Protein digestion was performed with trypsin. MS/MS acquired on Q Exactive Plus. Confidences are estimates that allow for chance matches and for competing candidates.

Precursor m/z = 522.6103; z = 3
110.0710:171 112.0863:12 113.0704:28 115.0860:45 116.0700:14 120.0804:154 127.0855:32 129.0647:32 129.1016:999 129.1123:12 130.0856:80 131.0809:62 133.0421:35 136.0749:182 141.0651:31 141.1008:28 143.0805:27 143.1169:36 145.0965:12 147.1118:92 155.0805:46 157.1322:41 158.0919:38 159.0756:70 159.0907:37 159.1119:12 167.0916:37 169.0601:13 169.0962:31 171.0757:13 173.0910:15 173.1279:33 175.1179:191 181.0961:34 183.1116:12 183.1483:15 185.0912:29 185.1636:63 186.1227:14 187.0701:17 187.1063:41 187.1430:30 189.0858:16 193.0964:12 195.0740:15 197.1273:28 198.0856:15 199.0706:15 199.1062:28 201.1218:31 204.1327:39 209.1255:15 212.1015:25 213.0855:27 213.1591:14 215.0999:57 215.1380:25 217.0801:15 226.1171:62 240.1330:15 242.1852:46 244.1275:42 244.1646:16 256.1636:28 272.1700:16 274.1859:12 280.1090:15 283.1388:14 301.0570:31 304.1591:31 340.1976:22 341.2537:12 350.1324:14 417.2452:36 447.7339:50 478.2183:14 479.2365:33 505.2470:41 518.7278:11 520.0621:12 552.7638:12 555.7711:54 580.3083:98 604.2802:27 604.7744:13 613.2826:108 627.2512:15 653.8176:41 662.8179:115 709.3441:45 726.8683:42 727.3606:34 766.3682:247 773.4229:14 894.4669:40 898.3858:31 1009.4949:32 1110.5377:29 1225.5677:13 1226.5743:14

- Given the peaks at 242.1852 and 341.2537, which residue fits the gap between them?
  A gap of 99.0685 fits valine (V), residue mass 99.0684.

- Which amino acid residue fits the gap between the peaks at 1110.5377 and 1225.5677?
  Peak-to-peak difference 115.0300; matches aspartate (D), residue mass 115.0269.

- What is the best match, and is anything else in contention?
  IKVDTDKGEYIER (confident)

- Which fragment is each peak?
  766.37 is y6 | 175.12 is y1 | 136.07 is Imm-Y | 662.82 is y11^2 | 613.28 is y10^2 | 580.31 is y4 | 555.77 is y9^2 | 447.73 is y7^2 | 242.19 is b2 | 709.34 is y5 | 726.87 is y12^2 | 505.25 is y8^2 | 653.82 is y11-H2O^2 | 894.47 is y7 | 158.09 is y1-NH3 | 417.25 is y3 | 1009.49 is y8 | 304.16 is y2 | 1110.54 is y9 | 604.28 is y10-H2O^2 | 209.13 is y3^2 | 1226.57 is y10 iso1 | 350.13 is int GEY | 1225.57 is y10 | 604.77 is y10-NH3^2 | 112.09 is Imm-R-NH3 | 341.25 is b3 | 129.11 is Imm-R

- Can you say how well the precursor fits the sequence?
  Taking 522.6105 as the calculated m/z, the error equals -0.4 ppm.

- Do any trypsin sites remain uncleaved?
  Number missed: 2, directly after K2 and K7.

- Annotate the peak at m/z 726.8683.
  The m/z 726.8683 peak is y12^2, meaning the last 12 residues (KVDTDKGEYIER), charge 2+.

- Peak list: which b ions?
  b2 and b3.